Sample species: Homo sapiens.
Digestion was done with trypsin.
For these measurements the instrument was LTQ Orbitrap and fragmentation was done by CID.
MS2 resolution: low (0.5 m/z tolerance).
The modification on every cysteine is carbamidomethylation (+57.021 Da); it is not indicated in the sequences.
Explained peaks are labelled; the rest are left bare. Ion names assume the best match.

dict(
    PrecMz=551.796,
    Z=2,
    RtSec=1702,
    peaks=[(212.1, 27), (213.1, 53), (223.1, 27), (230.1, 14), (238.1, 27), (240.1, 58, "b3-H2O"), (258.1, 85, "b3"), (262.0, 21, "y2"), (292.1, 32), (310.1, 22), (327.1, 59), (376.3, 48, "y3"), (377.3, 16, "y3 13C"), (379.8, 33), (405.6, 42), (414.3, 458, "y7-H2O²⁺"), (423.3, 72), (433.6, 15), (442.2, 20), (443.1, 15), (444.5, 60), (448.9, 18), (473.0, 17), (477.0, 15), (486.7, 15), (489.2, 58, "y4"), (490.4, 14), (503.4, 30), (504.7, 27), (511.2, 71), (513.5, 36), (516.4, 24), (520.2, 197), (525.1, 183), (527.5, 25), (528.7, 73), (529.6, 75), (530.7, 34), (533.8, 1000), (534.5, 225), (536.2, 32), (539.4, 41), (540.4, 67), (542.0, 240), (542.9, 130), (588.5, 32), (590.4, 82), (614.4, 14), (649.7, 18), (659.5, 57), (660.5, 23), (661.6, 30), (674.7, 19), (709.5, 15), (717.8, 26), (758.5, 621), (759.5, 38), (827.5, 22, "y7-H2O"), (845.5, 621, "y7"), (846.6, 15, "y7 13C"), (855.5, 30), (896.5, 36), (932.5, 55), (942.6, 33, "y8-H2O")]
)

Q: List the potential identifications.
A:
#1 AADLKDLNSR (95%)

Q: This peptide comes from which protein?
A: Cytoplasmic dynein 2 heavy chain 1 (DYNC2H1, Q8NCM8), residues 1244 to 1253.